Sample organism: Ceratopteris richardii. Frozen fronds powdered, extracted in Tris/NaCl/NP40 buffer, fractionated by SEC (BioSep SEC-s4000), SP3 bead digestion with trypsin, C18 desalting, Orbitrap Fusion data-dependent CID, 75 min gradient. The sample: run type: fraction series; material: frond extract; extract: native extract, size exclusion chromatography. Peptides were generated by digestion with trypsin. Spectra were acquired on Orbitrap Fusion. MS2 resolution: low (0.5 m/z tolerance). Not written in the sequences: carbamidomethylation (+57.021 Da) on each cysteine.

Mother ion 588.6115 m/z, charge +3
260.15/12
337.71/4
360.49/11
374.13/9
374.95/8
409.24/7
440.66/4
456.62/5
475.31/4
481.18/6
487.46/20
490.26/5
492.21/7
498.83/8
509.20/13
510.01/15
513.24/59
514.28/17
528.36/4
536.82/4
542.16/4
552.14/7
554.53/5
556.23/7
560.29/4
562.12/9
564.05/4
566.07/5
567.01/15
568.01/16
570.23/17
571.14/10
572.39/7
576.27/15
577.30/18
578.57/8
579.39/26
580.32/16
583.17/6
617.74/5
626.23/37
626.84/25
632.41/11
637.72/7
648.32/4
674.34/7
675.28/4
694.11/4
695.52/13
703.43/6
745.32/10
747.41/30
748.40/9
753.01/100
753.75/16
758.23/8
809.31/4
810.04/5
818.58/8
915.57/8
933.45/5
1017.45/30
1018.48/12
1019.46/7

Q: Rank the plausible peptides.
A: RLNEPHPEGEDDDLK
Confidence: confident

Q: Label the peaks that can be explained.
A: 260.15 y2, 374.13 b6++, 487.46 b8++, 490.26 y4, 509.20 y9++, 513.24 b4, 514.28 b4 iso1, 626.23 y11++, 637.72 b11++, 695.52 b12++, 747.41 b6, 748.40 b6 iso1, 753.01 b13++, 809.31 b14++, 1017.45 y9, 1018.48 y9 iso1

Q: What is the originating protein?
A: Major facilitator superfamily (MFS) profile domain-containing protein (KP509_34G035500, A0A8T2QIP0), residues 488 to 502.